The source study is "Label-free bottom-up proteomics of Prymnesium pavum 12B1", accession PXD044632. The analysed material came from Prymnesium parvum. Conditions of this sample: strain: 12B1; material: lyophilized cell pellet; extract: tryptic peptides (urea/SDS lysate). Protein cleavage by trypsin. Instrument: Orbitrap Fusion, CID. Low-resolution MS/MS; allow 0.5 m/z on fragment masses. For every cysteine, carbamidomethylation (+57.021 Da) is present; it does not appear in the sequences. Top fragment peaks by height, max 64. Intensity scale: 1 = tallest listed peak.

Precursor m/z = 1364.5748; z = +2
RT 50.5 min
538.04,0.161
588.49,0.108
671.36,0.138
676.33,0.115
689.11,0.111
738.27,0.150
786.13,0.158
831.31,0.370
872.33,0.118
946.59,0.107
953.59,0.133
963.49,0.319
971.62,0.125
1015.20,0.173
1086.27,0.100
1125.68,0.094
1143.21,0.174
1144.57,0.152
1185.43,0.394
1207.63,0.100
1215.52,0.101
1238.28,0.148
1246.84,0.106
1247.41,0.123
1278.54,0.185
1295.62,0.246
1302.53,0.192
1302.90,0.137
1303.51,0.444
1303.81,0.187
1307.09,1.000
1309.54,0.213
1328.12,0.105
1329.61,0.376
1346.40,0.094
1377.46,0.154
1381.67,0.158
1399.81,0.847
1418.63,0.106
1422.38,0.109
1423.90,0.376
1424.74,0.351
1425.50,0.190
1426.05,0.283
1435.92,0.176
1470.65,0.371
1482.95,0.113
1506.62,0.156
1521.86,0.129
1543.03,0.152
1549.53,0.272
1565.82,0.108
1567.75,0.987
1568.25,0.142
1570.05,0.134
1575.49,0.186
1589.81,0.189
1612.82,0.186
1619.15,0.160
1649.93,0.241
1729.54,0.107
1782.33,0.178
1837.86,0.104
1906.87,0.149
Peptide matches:
#1 DGGDGGDDDTKQPAPGPSDDGSSNPLTR (0.90)
PTMs: none; Elemental formula: C107H166N34O50; Bond coverage: 9 of 27; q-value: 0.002; Precursor neutral mass: 2727.135 Da
Matched peaks: 671.36 b8-18 | 689.11 b8 | 786.13 b9-18 | 831.31 y8 | 946.59 y9 | 1015.20 b11-18 | 1143.21 b12-18 | 1144.57 b12-17 | 1278.54 y26(2+) | 1302.53 y13 | 1307.09 y27(2+) | 1329.61 b14 | 1381.67 y14-18 | 1399.81 y14 | 1470.65 y15 | 1567.75 y16 | 1906.87 y19-18